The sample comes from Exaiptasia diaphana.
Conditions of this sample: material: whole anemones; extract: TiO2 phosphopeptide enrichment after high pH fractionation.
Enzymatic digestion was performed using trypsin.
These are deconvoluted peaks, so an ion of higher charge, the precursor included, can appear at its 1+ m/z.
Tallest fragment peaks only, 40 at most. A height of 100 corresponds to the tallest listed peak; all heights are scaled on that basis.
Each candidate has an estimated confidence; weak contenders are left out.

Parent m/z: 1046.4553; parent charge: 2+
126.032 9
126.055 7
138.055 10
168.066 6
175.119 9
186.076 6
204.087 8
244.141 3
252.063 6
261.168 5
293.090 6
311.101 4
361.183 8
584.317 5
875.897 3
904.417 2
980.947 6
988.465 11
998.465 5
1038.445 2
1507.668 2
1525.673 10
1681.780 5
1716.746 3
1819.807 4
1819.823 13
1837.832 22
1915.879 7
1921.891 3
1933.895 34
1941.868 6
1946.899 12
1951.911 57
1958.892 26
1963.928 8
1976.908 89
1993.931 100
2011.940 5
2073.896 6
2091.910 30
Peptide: RSS(+79.97)RPHSMYVSYAEGER
Estimated confidence: 80%
Not ruled out: RS(+79.97)SRPHSMYVSYAEGER - 5%
These differ only in where the modification sits.
Taxon: Exaiptasia diaphana
Assigned peaks, assuming the first: y1 = 175.12 | b2 = 244.14 | y3 = 361.18 | y15-H3PO4 2+ = 875.90 | y13-H2O = 1507.67 | y13 = 1525.67 | y14 = 1681.78 | b16-H3PO4 = 1819.82 | y16-H3PO4 = 1837.83 | precursor = 2091.91